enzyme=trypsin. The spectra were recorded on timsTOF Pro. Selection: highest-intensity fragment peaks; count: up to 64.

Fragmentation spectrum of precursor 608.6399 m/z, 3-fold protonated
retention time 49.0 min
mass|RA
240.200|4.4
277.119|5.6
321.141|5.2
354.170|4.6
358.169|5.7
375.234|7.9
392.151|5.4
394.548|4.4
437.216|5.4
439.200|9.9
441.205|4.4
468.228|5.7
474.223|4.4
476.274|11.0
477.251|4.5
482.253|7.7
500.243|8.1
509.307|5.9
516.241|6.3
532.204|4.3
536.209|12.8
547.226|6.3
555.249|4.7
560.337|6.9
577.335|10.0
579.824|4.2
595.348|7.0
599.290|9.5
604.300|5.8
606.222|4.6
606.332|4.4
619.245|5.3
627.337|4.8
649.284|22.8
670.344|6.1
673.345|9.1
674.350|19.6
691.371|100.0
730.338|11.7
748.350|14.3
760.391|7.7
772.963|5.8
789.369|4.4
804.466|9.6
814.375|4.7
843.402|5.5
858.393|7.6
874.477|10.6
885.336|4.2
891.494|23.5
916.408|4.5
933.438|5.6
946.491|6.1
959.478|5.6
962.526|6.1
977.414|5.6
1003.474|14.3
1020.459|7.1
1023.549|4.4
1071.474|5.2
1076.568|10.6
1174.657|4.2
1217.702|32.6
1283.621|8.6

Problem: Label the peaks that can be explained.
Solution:
y3 +LSR 375.234
y4 +T 476.274
y5 +T 577.335
y6 +N 691.371
y7 +I 804.466
y8 +S 891.494
y9 +A 962.526
y10 +N 1076.568
b5 536.209
b6 +I 649.284
b7 +V 748.350
b9 +NA 933.438
b10 +S 1020.459
y6-NH3 674.350
y8-NH3 874.477
b7-H2O 730.338
b9-NH3 916.408
FE internal 277.119

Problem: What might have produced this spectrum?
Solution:
  GSFEDIVNASINTTLSR (99%)

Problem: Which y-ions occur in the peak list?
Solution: y3, y4, y5, y6, y7, y8, y9 and y10.

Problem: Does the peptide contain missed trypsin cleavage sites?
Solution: Missed sites: 0.